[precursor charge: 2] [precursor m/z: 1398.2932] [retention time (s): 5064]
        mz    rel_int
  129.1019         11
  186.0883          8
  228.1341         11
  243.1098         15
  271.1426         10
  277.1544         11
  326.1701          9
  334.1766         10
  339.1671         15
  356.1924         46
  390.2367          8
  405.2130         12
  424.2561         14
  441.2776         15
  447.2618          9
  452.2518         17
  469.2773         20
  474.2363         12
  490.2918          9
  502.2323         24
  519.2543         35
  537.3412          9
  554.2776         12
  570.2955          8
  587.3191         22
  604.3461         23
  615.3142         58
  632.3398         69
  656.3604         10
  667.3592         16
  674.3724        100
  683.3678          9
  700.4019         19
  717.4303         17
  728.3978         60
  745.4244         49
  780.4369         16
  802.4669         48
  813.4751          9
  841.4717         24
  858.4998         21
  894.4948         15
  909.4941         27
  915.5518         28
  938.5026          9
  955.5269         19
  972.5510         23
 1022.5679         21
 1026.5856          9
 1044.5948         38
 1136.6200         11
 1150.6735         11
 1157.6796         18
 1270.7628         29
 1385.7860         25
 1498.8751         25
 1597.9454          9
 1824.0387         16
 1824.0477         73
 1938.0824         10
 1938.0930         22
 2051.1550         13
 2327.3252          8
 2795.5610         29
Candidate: INAGLYILNPEVIDLIELKPTSIEK (high, 98%)
Modifications: none
Share of listed intensity explained: 64%
Bond coverage: 16 of 24
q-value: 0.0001
Residues the ladder does not order: I1-N2, A3-G4, P10-E11, P20-K25
Fragment matches: 674.3724 y6, 802.4669 y7, 915.5518 y8, 1044.5948 y9, 1157.6796 y10, 1270.7628 y11, 1385.7860 y12, 1498.8751 y13, 1597.9454 y14, 1824.0387 y16, 1938.0824 y17, 2051.1550 y18, 2327.3252 y20, 228.1341 b2, 356.1924 b4, 469.2773 b5, 632.3398 b6, 745.4244 b7, 972.5510 b9, 129.1019 y1-H2O, 656.3604 y6-H2O, 1026.5856 y9-H2O, 339.1671 b4-NH3, 452.2518 b5-NH3, 615.3142 b6-NH3, 728.3978 b7-NH3, 955.5269 b9-NH3, 604.3461 a6, 717.4303 a7, 186.0883 internal NA, 243.1098 internal NAG, 277.1544 internal LY, 326.1701 internal PEV, 334.1766 internal GLY, 390.2367 internal LYI, 405.2130 internal AGLY, 447.2618 internal GLYI

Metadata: Enzymatic digestion was performed using trypsin.